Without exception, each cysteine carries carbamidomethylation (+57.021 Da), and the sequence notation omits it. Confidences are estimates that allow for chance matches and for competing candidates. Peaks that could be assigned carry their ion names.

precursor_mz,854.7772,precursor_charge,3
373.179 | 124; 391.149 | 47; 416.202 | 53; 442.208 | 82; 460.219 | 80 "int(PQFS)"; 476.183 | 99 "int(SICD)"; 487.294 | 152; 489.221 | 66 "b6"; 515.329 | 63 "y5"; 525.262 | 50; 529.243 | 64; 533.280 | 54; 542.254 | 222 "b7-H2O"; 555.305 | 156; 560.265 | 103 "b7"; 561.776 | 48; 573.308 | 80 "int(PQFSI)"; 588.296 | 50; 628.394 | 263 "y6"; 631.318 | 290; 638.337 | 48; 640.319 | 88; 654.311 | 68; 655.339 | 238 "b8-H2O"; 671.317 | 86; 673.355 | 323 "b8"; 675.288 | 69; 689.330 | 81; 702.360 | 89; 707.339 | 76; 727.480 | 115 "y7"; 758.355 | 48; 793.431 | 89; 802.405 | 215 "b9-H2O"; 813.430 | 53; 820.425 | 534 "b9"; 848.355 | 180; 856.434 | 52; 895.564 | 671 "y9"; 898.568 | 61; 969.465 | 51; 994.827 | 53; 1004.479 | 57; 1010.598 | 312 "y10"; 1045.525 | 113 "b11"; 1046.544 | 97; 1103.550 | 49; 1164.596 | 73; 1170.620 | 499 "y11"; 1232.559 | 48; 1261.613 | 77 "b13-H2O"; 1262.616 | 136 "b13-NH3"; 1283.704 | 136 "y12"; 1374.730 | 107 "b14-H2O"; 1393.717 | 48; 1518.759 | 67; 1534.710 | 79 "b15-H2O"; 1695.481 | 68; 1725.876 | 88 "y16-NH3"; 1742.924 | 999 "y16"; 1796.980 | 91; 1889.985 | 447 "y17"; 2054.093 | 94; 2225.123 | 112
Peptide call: LSSGGSALFPQFSICDPAVIASLPK
Chance of being right: 0.99
Elemental formula: C116H184N28O35S
Calculated monoisotopic mass: 2561.3200 Da
Share of listed intensity explained: 66%
Cleavages seen: 12 of 24
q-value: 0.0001
From protein: NADP-dependent alcohol dehydrogenase (SAMN05444388_10952, A0A1M5RZC6)
Residues: 159-183
Observed mass: 2561.310 Da

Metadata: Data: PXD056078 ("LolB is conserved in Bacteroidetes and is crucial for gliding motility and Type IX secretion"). The sample originates from Flavobacterium johnsoniae. Membranes pelleted by ultracentrifugation, inner membrane solubilized with N-lauroylsarcosine; FASP trypsin digestion; nanoElute2 60 min gradient, C18 25 cm column; timsTOF Pro PASEF; PEAKS label-free quantification. Proteins were digested with trypsin. The instrument was timsTOF Pro.